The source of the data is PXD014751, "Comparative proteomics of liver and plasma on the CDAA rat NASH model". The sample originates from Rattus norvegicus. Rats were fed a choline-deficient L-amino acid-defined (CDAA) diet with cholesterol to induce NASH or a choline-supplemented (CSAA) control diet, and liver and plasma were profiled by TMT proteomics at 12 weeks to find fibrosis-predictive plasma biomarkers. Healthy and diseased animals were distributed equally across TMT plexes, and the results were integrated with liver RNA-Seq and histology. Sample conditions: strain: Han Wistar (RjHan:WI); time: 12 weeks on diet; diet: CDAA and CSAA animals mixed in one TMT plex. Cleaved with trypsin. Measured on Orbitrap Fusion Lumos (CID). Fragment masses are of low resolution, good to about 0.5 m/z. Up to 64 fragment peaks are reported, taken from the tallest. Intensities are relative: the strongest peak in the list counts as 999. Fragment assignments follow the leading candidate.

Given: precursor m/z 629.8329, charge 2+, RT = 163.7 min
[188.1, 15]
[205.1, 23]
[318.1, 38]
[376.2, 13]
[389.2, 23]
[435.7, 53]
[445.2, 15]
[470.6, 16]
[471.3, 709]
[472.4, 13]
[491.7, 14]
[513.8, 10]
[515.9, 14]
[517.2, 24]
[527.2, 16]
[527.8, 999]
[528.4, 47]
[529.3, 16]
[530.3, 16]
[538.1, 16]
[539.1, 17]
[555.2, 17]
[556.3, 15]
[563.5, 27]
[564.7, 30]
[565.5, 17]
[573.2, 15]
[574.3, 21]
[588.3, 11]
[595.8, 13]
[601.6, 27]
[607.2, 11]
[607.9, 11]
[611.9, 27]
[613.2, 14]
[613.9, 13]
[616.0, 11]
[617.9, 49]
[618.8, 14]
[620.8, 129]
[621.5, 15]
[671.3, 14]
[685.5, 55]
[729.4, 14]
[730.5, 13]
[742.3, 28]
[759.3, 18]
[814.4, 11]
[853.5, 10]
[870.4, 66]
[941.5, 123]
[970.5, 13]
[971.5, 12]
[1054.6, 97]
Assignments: 205.1 = y1 +W; 318.1 = y2 +L; 389.2 = y3 +A; 517.2 = y4 +Q; 742.3 = b5; 870.4 = b6 +Q; 941.5 = b7 +A; 1054.6 = b8 +L; 620.8 = precursor-H2O 2+
Rank 1: (+229.16)-TNPEAQALW (0.98)
Calculated mass: 1257.6556 Da; Error: -3.5 ppm; Intensity explained: 18%; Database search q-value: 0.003; Species: Rattus norvegicus; Precursor neutral mass: 1257.651 Da; Order taken from the database: T1-A5